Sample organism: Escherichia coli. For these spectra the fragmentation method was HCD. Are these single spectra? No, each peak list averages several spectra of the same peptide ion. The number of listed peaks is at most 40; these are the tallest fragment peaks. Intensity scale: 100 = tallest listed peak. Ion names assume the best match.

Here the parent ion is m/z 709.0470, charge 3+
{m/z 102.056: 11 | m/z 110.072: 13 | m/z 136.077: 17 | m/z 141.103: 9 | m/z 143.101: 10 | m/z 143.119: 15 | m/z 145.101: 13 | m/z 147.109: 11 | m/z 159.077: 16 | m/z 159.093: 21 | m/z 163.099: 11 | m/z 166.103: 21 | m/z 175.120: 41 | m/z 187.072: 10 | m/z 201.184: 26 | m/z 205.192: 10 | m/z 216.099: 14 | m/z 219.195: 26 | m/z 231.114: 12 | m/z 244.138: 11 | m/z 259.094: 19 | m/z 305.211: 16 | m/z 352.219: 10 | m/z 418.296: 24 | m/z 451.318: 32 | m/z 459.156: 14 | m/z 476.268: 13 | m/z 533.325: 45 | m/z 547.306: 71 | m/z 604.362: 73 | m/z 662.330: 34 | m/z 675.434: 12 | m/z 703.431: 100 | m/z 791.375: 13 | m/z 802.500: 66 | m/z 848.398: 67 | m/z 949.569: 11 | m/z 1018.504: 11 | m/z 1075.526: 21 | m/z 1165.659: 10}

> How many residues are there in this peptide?
Number of residues: 18.

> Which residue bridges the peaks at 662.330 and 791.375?
The gap amounts to 129.045; the matching residue is glutamate (E) at residue mass 129.043.

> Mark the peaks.
102.056 imm E, 159.077 TG internal, 175.120 y1, 187.072 DA internal, 216.099 TGG internal, 231.114 MV internal, 305.211 whole tag, 418.296 b1, 476.268 y4, 533.325 b2, 547.306 y5, 604.362 b3, 662.330 y6, 675.434 a4, 703.431 b4, 791.375 y7, 802.500 b5, 848.398 y8, 949.569 b6, 1018.504 y10, 1075.526 y11

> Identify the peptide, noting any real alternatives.
* (itraq8)-LDAVVFTGGIGEN(deam)AAMVR - 99%